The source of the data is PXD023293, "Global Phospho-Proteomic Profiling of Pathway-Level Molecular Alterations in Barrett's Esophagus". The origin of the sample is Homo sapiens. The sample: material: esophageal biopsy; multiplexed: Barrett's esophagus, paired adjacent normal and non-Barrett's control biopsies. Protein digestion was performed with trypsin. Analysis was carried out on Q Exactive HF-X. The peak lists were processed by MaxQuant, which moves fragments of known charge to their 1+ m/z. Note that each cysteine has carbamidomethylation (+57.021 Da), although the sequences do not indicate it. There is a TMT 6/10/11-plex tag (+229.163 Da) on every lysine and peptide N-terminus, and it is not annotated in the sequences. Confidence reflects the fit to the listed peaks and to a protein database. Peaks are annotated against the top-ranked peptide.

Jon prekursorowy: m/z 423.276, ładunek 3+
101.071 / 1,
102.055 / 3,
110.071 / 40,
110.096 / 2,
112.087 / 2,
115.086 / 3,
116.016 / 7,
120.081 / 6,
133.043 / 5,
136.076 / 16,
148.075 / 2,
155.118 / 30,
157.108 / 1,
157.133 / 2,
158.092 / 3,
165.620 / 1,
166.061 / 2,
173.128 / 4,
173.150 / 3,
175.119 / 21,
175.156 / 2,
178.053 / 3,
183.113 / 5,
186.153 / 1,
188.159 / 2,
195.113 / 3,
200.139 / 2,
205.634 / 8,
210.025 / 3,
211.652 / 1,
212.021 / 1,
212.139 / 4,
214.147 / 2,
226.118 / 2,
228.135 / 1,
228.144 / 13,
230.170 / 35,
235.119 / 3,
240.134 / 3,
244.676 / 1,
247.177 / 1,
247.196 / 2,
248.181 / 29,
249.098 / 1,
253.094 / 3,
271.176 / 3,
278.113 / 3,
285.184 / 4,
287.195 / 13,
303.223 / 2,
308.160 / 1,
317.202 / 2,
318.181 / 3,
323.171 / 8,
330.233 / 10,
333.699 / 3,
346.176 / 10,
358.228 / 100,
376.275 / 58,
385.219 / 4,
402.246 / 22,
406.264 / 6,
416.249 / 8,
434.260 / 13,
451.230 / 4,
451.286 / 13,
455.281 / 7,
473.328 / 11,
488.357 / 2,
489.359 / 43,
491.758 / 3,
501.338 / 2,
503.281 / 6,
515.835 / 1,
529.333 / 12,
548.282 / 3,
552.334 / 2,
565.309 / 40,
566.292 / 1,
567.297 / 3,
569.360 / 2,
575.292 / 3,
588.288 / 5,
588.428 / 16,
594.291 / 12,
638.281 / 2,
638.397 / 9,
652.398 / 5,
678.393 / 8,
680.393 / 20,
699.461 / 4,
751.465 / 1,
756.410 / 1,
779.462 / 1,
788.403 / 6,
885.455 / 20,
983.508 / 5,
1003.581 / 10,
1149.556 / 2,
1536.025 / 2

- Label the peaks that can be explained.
  y1 +K 376.28 | y2 +L 489.36 | y3 +V 588.43 | b1 +Q 358.23 | b2 +P 455.28 | b3 +P 552.33 | b4 +Q 680.39 | b5 +V 779.46 | y4-NH3 699.46 | a1 330.23 | a4 652.40 | a5 751.47 | PPQ internal 323.17 | Imm-Q 101.07 | cleaved tag 230.17

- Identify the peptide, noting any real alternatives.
  QPPQVLK
Confidence: 0.99
Other contenders: none close